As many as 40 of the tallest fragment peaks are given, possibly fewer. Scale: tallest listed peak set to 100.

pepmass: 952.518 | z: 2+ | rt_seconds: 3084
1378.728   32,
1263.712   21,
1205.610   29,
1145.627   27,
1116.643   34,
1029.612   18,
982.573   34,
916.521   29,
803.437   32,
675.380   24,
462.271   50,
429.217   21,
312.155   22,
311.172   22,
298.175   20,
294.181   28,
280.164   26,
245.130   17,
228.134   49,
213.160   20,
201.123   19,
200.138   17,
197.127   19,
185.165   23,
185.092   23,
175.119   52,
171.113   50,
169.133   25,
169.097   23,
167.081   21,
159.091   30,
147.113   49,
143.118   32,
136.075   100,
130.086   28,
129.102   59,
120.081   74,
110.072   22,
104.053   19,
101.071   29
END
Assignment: AVLNGADFSLLQTAQSLR
Assignment confidence: 0.99
PTMs: none | Elemental formula: C83H138N24O27 | Matched intensity: 34% | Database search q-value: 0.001
Explained peaks: Imm-Q = 101.071 | Imm-F = 120.081 | a2 = 143.118 | b2 = 171.113 | y1 = 175.119 | y6 = 675.380 | y7 = 803.437 | y8 = 916.521 | y9 = 1029.612 | y10 = 1116.643 | y11 = 1263.712 | y12 = 1378.728

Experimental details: Sample: Prorocentrum donghaiense. Conditions of this sample: material: cells (field phytoplankton); setting: coastal sea, dinoflagellate bloom area; extract: tryptic peptides, high-pH reversed-phase fraction. The digesting enzyme was trypsin. Which instrument and fragmentation? Q Exactive HF and HCD.